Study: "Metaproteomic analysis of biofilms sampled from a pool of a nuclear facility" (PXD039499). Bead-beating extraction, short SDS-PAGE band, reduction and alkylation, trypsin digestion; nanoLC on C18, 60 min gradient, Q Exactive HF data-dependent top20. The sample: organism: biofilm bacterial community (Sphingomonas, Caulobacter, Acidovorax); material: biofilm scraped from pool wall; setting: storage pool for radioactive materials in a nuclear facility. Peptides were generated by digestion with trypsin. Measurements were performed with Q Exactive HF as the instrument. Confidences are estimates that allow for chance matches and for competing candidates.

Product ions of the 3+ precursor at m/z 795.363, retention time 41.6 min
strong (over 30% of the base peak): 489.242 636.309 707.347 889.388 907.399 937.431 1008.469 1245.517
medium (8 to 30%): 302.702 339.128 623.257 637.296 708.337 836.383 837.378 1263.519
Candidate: AYM(ox)TSHSIPDGSIATEAFGEQR
How sure: 0.90
Modifications: oxidation on M3 | Calculated monoisotopic mass: 2383.0750 Da | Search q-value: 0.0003 | Residues whose order the peaks leave open: A1-I8, P9-S12, G19-R22
Assignments: 489.24 y4, 636.31 y5 +F, 707.35 y6 +A, 836.38 y7 +E, 937.43 y8 +T, 1008.47 y9 +A, 907.40 b8, 1263.52 b12, 889.39 b8-H2O, 1245.52 b12-H2O, 623.26 b12-H2O++